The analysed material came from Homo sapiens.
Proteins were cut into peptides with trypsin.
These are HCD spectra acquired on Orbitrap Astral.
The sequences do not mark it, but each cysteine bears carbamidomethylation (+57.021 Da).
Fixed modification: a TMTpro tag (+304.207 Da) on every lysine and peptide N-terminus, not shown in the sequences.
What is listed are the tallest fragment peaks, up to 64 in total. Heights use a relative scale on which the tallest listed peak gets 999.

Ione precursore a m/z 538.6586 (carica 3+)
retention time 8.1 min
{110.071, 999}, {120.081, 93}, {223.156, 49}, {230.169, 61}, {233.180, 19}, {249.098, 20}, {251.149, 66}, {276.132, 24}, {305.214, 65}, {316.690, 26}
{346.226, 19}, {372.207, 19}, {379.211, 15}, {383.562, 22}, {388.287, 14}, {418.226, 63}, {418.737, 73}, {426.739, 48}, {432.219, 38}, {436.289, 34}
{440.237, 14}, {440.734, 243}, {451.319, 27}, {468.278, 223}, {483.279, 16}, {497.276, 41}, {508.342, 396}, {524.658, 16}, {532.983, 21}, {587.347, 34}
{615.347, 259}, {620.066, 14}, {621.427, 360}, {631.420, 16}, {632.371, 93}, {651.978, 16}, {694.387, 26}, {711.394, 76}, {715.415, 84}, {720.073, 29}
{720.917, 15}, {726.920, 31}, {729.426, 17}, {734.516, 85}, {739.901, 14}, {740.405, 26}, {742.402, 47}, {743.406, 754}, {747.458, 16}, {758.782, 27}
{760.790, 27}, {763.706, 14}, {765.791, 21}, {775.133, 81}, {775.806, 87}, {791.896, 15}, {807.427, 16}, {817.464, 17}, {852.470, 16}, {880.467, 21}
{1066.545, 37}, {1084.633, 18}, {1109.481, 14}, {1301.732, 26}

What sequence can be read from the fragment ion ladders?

Precursor m/z 538.6586, charge 3+, neutral mass 1612.954 Da.

Stepping through the y ions from the C-terminus, beginning from water plus a proton (19.018):
y1 451.319: +432.301 = K(+304.21)
y2 508.342: +57.023 = G
y3 621.427: +113.085 = L/I
y4 734.516: +113.089 = L/I
Mass difference, last y ion to MH+: 879.45 = a gap that this step does not resolve

b fragments, read from the N-terminus, starting with one proton (1.007):
b1 468.278: +467.271 = Y with the terminal +304.21
b2 615.347: +147.069 = F
b3 743.406: +128.059 = Q
b4 880.467: +137.061 = H

The matched peptide is YFQHLLGK, calculated mass 1612.959 Da. The ladders do not distinguish L from I.

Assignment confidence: high, 99%
Fragment annotation: y1 at 451.319; y2 at 508.342; y3 at 621.427; y4 at 734.516; y5^2 at 436.289; b1 at 468.278; b2 at 615.347; b3 at 743.406; b4 at 880.467; b4^2 at 440.734; b5^2 at 497.276; b4-NH3^2 at 432.219; a2 at 587.347; a3 at 715.415; a4 at 852.470; p-NH3^3 at 532.983; internal HL-CO at 223.156; internal HL at 251.149; internal FQ at 276.132; internal QHL at 379.211; imm. H at 110.071; imm. F at 120.081; cleaved tag at 305.214